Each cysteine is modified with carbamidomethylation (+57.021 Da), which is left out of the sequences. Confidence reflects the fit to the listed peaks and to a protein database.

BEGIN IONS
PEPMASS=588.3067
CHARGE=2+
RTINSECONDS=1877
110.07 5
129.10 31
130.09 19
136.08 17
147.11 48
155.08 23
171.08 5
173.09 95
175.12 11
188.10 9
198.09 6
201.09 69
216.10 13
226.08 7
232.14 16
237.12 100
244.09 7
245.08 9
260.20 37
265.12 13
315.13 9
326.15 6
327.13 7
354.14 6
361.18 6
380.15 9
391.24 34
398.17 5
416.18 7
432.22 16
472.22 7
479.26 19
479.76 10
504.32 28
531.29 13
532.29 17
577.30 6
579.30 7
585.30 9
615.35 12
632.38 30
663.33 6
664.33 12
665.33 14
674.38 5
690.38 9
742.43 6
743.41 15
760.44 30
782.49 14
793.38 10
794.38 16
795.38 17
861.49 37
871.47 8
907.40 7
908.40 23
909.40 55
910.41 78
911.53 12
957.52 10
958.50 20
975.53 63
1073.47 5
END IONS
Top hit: AENTQQLMLK
Assignment confidence: 99%
Competing matches: none found
Formula: C49H86N14O17S
Precursor mass error: -2.3 ppm
Cleavages seen: 8 of 9
Protein match: Methyl-accepting chemotaxis protein (SMUL_2594, A0AA86AN02)
Location: 450-459
Species: Sulfurospirillum multivorans
Residues whose order the peaks leave open: A1-E2
Interpreted peaks:
173.09: a2
201.09: b2
975.53: y8
147.11: y1
260.20: y2
861.49: y7
391.24: y3
129.10: y1-H2O
632.38: y5
760.44: y6
504.32: y4
958.50: y8-NH3
130.09: y1-NH3
479.26: y8-H2O(2+)
743.41: y6-NH3
216.10: int(NT)
615.35: y5-NH3
479.76: y8-NH3(2+)
957.52: y8-H2O
315.13: b3
188.10: int(NT-CO)
226.08: int(EN-H2O)
244.09: int(EN)
579.30: parent-H2O(2+)
416.18: b4
472.22: int(NTQQ)
198.09: int(NT-H2O)
398.17: b4-H2O

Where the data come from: Species listed for the study: Sulfurospirillum multivorans and Sulfurospirillum cavolei NBRC 109482. Recorded for this sample: material: cells; extract: crude extract, short SDS gel cleanup. Proteins were digested with trypsin. MS2 spectra: HCD, acquired on Orbitrap Fusion.